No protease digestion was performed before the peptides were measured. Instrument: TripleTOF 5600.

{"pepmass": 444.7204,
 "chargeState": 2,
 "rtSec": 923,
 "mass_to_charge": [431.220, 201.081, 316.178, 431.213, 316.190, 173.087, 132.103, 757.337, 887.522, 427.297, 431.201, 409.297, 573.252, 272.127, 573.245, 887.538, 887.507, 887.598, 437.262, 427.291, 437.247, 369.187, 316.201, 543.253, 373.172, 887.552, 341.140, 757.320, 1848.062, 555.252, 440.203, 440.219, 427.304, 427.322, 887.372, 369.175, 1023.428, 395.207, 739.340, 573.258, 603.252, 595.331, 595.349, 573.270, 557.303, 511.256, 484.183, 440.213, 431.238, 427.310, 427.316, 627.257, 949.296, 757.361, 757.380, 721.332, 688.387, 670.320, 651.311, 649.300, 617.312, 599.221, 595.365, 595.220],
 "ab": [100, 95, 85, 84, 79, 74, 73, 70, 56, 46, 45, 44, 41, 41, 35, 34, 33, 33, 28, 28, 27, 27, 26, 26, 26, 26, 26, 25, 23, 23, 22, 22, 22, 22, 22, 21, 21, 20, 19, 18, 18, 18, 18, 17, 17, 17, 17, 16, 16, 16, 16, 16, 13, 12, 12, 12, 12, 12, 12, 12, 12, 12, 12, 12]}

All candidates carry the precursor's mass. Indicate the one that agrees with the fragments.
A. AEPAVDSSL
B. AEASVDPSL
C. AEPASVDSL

B fits best. Matched b and y ions by option: 5 for A, 9 for B and 5 for C.

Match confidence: 99%
Marked peaks: y1 = 132.103 | a2 = 173.087 | b2 = 201.081 | b3 = 272.127 | y3 = 316.190 | b4-H2O = 341.140 | internal ASVD = 373.172 | y4 = 431.213 | b5-H2O = 440.213 | b6-H2O = 555.252 | b6 = 573.252 | y6 = 617.312 | b7 = 670.320 | b8-H2O = 739.340 | b8 = 757.337